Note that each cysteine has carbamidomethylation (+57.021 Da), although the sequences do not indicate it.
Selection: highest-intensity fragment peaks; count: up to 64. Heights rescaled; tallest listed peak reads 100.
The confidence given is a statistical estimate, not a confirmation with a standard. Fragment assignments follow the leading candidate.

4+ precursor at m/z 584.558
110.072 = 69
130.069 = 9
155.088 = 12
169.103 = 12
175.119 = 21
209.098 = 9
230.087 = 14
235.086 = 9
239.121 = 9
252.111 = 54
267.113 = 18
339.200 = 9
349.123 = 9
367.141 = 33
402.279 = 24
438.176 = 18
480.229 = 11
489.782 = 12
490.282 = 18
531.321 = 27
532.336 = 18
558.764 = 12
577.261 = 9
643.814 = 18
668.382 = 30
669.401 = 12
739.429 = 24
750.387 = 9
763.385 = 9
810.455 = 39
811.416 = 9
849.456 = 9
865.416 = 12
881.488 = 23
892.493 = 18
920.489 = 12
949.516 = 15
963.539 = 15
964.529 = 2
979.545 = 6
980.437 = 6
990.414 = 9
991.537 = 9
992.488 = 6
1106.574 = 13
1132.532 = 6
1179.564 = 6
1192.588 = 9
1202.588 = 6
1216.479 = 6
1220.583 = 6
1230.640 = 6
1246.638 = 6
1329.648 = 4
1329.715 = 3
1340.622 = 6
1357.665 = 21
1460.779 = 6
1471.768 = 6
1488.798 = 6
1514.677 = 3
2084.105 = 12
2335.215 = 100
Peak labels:
mz,ion
175.12,y1+ +R
402.28,y3+ +VK
531.32,y4+ +E
668.38,y5+ +H
739.43,y6+ +A
810.46,y7+ +A
881.49,y8+ +A
489.78,y9++ +P
1488.80,y15+
949.52,y19++
2084.11,y21+ +DA
252.11,b2+ +HN
367.14,b3+ +D
438.18,b4+ +A
558.76,b11++
643.81,b13++ +LG
1357.67,b14+ +A
763.39,b16++ +PA
1471.77,y15-NH3+
892.49,y18-NH3++
235.09,b2-NH3+
349.12,b3-H2O+
1340.62,b14-NH3+
2335.22,p+
110.07,H immonium
Assignment: HNDAPGVRPGDLGAPAAAHEVKR - very high
Molecular formula: C99H159N35O31 | Calculated monoisotopic mass: 2334.1941 Da | Share of listed intensity explained: 64% | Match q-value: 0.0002 | Precursor neutral mass: 2334.203 Da

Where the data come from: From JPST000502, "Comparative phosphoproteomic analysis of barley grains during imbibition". Conditions of this sample: organism: Hordeum vulgare; strain: Golden Promise; material: embryo; extract: phosphopeptide enrichment (HAMMOC, titania). Proteolysis was carried out with trypsin. MS/MS acquired on TripleTOF 5600.